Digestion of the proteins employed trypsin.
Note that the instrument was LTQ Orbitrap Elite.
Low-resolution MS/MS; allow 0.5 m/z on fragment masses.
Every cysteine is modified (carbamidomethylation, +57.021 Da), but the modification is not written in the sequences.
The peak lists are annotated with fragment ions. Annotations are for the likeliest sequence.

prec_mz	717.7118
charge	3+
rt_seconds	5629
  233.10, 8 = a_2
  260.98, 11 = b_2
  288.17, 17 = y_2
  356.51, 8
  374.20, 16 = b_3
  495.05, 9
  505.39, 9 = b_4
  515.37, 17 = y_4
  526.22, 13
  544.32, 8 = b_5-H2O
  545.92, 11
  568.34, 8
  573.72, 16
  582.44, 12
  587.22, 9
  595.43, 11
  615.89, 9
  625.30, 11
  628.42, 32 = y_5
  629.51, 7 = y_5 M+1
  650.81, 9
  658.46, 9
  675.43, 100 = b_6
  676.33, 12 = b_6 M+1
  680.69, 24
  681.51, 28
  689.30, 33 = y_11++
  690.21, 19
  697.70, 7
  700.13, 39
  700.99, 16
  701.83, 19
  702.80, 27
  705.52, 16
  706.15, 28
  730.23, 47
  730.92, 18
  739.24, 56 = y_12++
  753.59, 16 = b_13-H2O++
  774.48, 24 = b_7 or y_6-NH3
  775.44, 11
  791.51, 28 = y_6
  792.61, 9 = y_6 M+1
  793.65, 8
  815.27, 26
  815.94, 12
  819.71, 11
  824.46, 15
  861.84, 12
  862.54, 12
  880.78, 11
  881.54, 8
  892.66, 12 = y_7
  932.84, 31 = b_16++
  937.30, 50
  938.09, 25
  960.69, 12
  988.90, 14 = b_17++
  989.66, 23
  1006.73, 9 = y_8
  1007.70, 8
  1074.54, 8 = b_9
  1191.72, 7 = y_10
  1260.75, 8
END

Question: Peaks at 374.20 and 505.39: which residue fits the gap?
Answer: Here the gap is 131.19, a match for methionine (M) with its residue mass of 131.04.

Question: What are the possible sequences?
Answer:
1. MELMGIVWNANTYLNLIR, probability 90%